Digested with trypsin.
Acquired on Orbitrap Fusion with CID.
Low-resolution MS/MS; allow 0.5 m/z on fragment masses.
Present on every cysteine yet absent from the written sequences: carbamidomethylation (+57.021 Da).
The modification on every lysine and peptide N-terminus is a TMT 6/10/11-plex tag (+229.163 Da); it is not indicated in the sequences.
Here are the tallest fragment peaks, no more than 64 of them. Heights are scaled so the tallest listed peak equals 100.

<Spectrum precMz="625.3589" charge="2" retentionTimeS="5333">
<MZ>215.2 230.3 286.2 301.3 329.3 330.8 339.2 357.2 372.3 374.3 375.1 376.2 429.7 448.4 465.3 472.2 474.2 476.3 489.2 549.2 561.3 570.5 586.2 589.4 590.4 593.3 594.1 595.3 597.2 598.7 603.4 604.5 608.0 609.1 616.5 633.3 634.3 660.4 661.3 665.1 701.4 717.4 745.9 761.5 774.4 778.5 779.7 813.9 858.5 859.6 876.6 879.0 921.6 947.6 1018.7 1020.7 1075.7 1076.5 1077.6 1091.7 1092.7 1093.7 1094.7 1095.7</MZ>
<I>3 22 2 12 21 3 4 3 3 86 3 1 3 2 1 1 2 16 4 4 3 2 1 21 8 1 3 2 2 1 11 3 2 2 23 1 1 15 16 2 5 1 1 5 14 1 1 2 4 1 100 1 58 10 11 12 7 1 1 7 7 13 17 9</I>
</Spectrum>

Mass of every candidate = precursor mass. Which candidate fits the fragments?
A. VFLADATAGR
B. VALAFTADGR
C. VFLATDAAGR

Choose C, VFLATDAAGR.

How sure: 99%
Ion assignments:
y4 374.3
y5 489.2
y7 661.3
y8 774.4
y9 921.6
b1 329.3
b2 476.3
b3 589.4
b4 660.4
b5 761.5
b6 876.6
b7 947.6
b8 1018.7
b9 1075.7
y2-NH3 215.2
y3-NH3 286.2
y4-NH3 357.2
b6-H2O 858.5
a1 301.3
a2 448.4
a3 561.3
p-H2O^2+ 616.5
y4 iso1 375.1
b6-H2O iso1 859.6
b9 iso1 1076.5